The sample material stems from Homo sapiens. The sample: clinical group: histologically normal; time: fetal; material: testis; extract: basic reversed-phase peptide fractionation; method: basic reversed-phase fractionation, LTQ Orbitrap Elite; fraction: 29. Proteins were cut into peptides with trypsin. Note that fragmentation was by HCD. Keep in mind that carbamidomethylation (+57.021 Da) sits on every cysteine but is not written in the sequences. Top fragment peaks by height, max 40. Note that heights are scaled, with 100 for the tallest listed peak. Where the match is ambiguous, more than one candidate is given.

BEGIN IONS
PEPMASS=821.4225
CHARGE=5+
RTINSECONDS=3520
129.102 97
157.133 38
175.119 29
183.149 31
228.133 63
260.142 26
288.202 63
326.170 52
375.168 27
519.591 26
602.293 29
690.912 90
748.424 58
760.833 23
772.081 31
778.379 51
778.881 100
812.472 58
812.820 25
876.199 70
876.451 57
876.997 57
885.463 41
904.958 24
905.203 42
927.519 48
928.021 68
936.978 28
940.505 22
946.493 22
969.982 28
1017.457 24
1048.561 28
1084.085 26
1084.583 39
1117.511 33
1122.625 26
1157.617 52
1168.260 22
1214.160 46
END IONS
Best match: [+43.0058]-AIMKDPDDHTVCHLLFANQTEKDILLRPELEELR
Match probability: 0.90
PTMs: carbamylation on the N-terminus; Calculated mass: 4102.0616 Da; Precursor mass error: +3.5 ppm; Cleavages seen: 15 of 33; Protein's organism: Homo sapiens; Order taken from the database: A1-I2, M3-D5, P6-V11, C12-L14, N18-Q19, I24-R27, P28-E32
Identified fragments: 175.119 (y1), 288.202 (y2), 885.463 (y7), 690.912 (y11^2), 748.424 (y12^2), 812.472 (y13^2), 876.997 (y14^2), 927.519 (y15^2), 1048.561 (y17^2), 1084.085 (y18^2), 1157.617 (y19^2), 772.081 (y19^3), 1214.160 (y20^2), 946.493 (y23^3), 228.133 (b2), 602.293 (b5), 260.142 (internal-MK), 375.168 (internal-MKD), 928.021 (y15^2+i), 1084.583 (y18^2+i)